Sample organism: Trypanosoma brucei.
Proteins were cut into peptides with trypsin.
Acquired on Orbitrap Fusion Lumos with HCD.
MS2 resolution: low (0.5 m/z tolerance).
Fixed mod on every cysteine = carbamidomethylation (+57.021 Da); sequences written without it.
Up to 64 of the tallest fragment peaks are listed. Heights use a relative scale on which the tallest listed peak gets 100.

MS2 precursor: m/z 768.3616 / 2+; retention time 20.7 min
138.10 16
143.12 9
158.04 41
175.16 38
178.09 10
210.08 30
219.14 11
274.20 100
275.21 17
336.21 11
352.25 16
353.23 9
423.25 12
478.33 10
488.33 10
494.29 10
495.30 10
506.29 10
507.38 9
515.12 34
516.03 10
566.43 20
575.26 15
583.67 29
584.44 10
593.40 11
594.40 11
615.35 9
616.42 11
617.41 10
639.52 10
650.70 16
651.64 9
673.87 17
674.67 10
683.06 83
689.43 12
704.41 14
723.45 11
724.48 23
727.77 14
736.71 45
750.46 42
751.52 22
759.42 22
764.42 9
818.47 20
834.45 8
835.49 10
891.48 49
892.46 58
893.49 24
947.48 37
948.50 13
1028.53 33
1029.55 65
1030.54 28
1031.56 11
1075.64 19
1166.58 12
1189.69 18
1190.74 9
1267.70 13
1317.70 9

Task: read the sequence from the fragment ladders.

The precursor at m/z 768.3616, charge 2+, has a neutral mass of 1534.709 Da.

Take water plus a proton (19.018) as the start and read the y series from the C-terminus:
y1 175.16: +156.14 = R
y2 274.20: +99.04 = V
y4 488.33: +214.13 = maybe D + V, or L/I + T; order not shown
y5 575.26: +86.93 = S
y6 689.43: +114.17 = N
y7 818.47: +129.04 = E
y8 947.48: +129.01 = E
y9 1075.64: +128.16 = K/Q
y10 1189.69: +114.05 = N
y11 1317.70: +128.01 = K/Q
Interval from the last y ion to the full peptide (MH+): 218.02 = maybe A + F, or A + M(+15.99), or M + S; order not shown

Sequence with mass gaps: <218.02>(K/Q)N(K/Q)EENS<214.13>VR.

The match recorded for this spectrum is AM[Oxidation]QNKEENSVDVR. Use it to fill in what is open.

AM[Oxidation] weighs 218.073, for the gap of 218.02.
VD weighs 214.095, for the gap of 214.13.
Its calculated mass is 1534.705 Da, and the precursor gives 1534.709.

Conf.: 99%
Fragment assignments:
m/z 175.16: y1
m/z 274.20: y2
m/z 488.33: y4
m/z 575.26: y5
m/z 689.43: y6
m/z 818.47: y7
m/z 947.48: y8
m/z 1075.64: y9
m/z 1189.69: y10
m/z 1317.70: y11
m/z 219.14: b2
m/z 759.42: prec-18^2
m/z 948.50: y8 iso1
m/z 1190.74: y10 iso1